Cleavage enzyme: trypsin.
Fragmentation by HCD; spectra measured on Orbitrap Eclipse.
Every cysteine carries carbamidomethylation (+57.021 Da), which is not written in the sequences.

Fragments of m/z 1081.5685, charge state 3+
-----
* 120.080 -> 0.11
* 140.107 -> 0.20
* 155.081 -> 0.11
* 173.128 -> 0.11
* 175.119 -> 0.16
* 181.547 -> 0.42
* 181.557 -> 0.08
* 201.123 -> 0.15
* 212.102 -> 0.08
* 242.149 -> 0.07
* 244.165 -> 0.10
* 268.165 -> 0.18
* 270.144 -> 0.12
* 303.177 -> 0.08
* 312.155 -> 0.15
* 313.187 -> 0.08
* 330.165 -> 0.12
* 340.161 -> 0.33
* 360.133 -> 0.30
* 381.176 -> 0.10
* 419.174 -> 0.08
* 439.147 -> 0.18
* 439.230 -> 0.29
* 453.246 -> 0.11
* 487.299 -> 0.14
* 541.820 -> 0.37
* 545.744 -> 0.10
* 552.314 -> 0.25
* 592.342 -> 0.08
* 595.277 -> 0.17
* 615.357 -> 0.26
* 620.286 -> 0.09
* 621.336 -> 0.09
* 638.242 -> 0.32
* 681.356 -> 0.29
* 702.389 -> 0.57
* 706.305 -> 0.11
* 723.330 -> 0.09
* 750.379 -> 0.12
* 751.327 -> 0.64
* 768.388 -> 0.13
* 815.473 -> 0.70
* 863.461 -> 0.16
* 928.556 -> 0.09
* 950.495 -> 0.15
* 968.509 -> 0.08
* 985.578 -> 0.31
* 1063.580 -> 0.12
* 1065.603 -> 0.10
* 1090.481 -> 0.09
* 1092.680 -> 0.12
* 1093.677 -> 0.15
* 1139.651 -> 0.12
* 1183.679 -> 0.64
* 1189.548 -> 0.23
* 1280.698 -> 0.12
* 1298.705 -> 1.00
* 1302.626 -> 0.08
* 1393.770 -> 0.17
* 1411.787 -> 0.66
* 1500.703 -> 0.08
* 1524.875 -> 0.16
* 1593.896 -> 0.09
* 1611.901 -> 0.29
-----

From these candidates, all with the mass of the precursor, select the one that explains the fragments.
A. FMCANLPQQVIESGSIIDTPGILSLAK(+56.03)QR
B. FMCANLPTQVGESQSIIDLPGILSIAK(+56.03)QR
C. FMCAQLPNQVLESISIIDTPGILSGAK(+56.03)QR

Answer C: FMCAQLPNQVLESISIIDTPGILSGAK(+56.03)QR.

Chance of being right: 0.90
Peaks accounted for:
y1: 175.119
y2: 303.177
y3: 487.299
y5: 615.357
y6: 702.389
y7: 815.473
y8: 928.556
y9: 985.578
y10++: 541.820
y11: 1183.679
y11++: 592.342
y12: 1298.705
y13: 1411.787
y14: 1524.875
y15: 1611.901
b3: 439.147
b5: 638.242
b6: 751.327
b9: 1090.481
b10: 1189.548
b11: 1302.626
y10-NH3: 1065.603
y12-H2O: 1280.698
y13-H2O: 1393.770
y15-H2O: 1593.896
b13-H2O: 1500.703
a6: 723.330
internal PG: 155.081
internal SI-CO: 173.128
internal SI: 201.123
internal PN: 212.102
internal QL: 242.149
internal PGI: 268.165
internal LES-H2O: 312.155
internal K(+56.03)Q: 313.187
internal LES: 330.165
internal PNQ: 340.161
internal CAQ: 360.133
internal PNQV: 439.230
internal QLPN: 453.246
internal PNQVL: 552.314
internal PNQVLE: 681.356
F immonium: 120.080